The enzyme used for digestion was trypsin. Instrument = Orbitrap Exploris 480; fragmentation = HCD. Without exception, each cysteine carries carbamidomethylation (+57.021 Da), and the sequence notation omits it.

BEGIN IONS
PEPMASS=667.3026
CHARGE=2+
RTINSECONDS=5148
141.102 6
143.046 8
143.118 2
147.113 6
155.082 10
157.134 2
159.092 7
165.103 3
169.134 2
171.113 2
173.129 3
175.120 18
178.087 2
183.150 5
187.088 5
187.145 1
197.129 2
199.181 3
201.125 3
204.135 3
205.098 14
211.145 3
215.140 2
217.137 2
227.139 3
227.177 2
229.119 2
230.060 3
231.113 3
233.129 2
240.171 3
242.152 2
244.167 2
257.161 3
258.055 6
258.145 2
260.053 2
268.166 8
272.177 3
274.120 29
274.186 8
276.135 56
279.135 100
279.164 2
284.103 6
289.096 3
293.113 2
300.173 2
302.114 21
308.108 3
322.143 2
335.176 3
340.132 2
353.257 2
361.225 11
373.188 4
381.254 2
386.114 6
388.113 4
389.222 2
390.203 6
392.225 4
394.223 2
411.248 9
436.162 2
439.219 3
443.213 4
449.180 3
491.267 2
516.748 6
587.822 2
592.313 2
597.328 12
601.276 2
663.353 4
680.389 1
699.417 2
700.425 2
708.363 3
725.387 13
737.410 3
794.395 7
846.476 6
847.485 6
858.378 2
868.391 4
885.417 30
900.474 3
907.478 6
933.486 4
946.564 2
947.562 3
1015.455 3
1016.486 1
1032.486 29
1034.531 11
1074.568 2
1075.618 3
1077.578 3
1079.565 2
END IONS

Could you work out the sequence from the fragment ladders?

Neutral mass 1332.591 Da (precursor m/z 667.3026, 2+).

y series, read from the C-terminus, beginning at water plus a proton (19.018):
y1 175.120: +156.102 = R
y2 274.186: +99.066 = V
y3 411.248: +137.062 = H
y4 597.328: +186.080 = W
y5 725.387: +128.059 = Q
y6 885.417: +160.030 = C(+57.02)
y7 1032.486: +147.069 = F
From the end of the y ladder to the whole peptide (MH+): 301.11 = a mass that would fit D + W

In the b series, reading runs from the N-terminus and begins at a proton (1.007):
b2 302.114: +301.107 = a mass that would fit D + W
b3 449.180: +147.066 = F

So far the sequence reads [gap 301.107]FCQWHVR, with masses in place of the unread parts.

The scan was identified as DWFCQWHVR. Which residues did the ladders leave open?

- DW: calculated 301.106, observed 301.107
Calculated mass 1332.582 Da; observed 1332.591 Da.

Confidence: 0.99
Matched peaks: [(885.417, "y6"), (274.120, "a2"), (1032.486, "y7"), (302.114, "b2"), (175.120, "y1"), (725.387, "y5"), (597.328, "y4"), (411.248, "y3"), (274.186, "y2"), (159.092, "imm(W)"), (284.103, "b2-H2O"), (516.748, "y7++"), (443.213, "y6++"), (868.391, "y6-NH3"), (1015.455, "y7-NH3"), (708.363, "y5-NH3"), (257.161, "y2-NH3"), (449.180, "b3"), (601.276, "y8-NH3++"), (394.223, "y3-NH3")]